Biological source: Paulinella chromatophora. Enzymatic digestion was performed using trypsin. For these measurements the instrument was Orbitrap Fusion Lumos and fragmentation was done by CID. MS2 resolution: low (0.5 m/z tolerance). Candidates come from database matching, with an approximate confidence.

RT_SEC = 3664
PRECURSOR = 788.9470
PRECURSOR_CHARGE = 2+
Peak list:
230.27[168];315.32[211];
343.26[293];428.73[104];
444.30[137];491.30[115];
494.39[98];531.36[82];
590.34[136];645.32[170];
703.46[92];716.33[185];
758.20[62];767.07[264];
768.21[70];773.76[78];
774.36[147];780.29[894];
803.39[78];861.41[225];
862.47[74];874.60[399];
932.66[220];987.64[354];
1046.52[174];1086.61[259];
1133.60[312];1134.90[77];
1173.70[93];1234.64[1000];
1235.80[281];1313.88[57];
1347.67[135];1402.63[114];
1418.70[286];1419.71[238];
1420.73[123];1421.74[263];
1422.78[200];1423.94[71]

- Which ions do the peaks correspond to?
  1234.64 is y13 | 780.29 is precursor-H2O 2+ | 874.60 is b7 | 987.64 is b8 | 1133.60 is y12 | 343.26 is b1 | 1235.80 is y13 isotope | 1086.61 is b9 | 861.41 is y9 | 932.66 is y10 | 315.32 is a1 | 716.33 is b5 | 1046.52 is y11 | 645.32 is b4 | 774.36 is y8 | 444.30 is b2 | 590.34 is y6 | 491.30 is y5 | 1402.63 is b13 | 1173.70 is b10 | 703.46 is y7 | 531.36 is b3 | 803.39 is b6 | 862.47 is y9 isotope | 1313.88 is b12-H2O

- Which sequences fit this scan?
  (tmt)-ITSNASAIVSSAAR, almost certain

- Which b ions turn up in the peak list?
  b1, b2, b3, b4, b5, b6, b7, b8, b9, b10 and b13.

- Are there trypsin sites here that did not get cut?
  No missed cleavages.

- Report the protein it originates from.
  Phycocyanin beta subunit (cpcB, B1X534), residues 44 to 57.